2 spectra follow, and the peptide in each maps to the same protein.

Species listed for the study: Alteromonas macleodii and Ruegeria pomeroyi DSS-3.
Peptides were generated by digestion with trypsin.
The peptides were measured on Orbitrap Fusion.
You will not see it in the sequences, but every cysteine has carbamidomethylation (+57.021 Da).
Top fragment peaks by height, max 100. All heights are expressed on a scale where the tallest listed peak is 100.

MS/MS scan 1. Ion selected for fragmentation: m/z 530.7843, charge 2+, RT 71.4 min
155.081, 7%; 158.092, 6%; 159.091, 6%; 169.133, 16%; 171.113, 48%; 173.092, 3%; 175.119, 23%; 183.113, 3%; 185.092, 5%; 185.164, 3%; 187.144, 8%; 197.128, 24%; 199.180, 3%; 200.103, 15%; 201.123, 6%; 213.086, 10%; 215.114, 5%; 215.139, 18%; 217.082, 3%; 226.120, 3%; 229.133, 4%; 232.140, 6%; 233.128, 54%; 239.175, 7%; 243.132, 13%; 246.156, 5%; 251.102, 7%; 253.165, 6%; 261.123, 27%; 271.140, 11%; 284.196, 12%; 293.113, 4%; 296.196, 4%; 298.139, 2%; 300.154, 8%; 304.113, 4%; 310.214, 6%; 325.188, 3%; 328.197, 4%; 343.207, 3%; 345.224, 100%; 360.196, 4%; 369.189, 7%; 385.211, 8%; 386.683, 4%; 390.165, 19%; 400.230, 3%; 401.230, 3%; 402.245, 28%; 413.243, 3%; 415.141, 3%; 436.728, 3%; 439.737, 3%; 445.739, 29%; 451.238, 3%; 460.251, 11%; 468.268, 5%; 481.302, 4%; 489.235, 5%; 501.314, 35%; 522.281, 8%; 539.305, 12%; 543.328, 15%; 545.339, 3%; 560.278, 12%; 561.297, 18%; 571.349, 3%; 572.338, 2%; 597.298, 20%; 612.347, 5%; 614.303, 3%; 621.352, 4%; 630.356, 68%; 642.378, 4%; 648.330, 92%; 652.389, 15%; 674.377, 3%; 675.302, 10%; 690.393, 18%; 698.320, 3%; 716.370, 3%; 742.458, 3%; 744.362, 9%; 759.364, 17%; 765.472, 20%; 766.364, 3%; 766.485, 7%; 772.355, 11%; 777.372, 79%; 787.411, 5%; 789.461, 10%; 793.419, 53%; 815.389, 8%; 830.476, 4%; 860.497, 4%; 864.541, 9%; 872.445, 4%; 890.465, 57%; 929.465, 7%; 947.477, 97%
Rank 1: IGLESTDLRG, high, 99%
Fragment annotation: 171.113 = b2, 215.114 = y2-NH3, 215.139 = internal LE-CO, 217.082 = internal ES, 232.140 = y2, 243.132 = internal LE, 284.196 = b3, 300.154 = internal GLE, 304.113 = internal STD, 328.197 = y3-NH3, 345.224 = y3, 436.728 = y8-H2O++, 460.251 = y4, 561.297 = y5, 648.330 = y6, 759.364 = y7-H2O, 777.372 = y7, 872.445 = y8-H2O, 929.465 = y9-H2O, 947.477 = y9
Looks chimeric with: GIPYEVGVAR, charge 2, m/z 530.79; its peaks: 175.119 = y1, 246.156 = y2, 402.245 = y4, 501.314 = y5, 630.356 = y6, 793.419 = y7, 890.465 = y8

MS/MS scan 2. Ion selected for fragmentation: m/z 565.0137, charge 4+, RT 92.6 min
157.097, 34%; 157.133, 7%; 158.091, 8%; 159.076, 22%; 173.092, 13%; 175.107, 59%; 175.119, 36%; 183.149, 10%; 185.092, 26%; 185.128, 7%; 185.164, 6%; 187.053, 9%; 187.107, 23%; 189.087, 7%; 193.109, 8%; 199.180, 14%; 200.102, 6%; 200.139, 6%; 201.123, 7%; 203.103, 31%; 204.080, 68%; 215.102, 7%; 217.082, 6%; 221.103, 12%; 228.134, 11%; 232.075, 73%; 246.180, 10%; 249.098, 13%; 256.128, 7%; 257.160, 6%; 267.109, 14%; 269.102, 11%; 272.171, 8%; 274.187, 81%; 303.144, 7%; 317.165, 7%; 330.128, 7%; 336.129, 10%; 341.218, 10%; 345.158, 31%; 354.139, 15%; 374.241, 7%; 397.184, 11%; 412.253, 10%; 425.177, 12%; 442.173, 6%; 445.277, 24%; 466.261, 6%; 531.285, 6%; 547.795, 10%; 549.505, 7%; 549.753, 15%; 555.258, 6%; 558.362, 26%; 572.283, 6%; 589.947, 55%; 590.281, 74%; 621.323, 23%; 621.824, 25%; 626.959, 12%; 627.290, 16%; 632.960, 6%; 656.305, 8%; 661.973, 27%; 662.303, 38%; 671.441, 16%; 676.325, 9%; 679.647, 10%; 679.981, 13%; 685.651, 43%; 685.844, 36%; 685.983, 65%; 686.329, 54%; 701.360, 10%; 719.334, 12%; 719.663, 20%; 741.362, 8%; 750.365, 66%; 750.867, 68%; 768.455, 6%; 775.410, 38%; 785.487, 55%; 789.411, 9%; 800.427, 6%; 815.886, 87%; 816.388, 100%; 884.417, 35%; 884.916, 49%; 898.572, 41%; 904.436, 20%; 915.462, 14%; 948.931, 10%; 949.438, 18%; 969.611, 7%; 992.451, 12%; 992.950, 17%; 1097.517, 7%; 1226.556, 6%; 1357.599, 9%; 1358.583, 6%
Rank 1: TTASEHMEEFYRPFQEVR, high, 99%
Fragment annotation: 158.091 = y1-NH3, 175.107 = a2, 175.119 = y1, 185.092 = b2-H2O, 203.103 = b2, 256.128 = b3-H2O, 257.160 = y2-NH3, 274.187 = y2, 336.129 = internal SEH-H2O, 354.139 = internal SEH, 425.177 = internal ASEH, 466.261 = y7++, 531.285 = y4, 547.795 = y8++, 589.947 = y13+++, 590.281 = y13+++ 13C, 621.323 = y9++, 621.824 = y9++ 13C, 632.960 = y14+++, 661.973 = y15+++, 662.303 = y15+++ 13C, 685.651 = y16+++, 685.844 = y10++, 685.983 = y16+++ 13C, 719.334 = y17+++, 719.663 = y17+++ 13C, 741.362 = y11-H2O++, 750.365 = y11++, 750.867 = y11++ 13C, 775.410 = y6, 815.886 = y12++, 816.388 = y12++ 13C, 884.417 = y13++, 884.916 = y13++ 13C, 948.931 = y14++, 949.438 = y14++ 13C, 992.451 = y15++, 992.950 = y15++ 13C

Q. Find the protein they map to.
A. Homoserine O-acetyltransferase (metAA, Q5LSN6, Ruegeria pomeroyi).

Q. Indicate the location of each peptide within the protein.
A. TTASEHMEEFYRPFQEVR (79-96), IGLESTDLRG (303-312).

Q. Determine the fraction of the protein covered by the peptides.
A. In residues: 28 of 312, or 9%.